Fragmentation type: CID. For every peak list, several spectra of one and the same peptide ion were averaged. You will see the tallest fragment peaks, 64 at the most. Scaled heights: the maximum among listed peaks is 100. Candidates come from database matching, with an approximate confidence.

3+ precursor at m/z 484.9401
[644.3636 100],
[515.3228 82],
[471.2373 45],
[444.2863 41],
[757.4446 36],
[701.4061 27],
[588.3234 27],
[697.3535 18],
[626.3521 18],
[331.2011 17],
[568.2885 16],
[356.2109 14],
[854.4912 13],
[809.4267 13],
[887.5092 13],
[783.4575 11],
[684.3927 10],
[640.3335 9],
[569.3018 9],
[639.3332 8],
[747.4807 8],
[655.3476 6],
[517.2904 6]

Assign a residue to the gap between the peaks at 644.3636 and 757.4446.
Measured gap 113.0810 versus residue mass 113.0841: a match to leucine or isoleucine (L/I).

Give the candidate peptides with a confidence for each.
* IELDPQLEALVGR, very strong, 99%

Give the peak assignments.
y3 at 331.20 | b3 at 356.21 | y4 at 444.29 | b4 at 471.24 | y5 at 515.32 | b5 at 568.29 | b5 M+1 at 569.30 | y6-H2O at 626.35 | y6 at 644.36 | y7 at 757.44 | b7 at 809.43

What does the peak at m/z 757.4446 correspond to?
m/z 757.4446, ion y7, the last 7 residues (LEALVGR), charge 1+.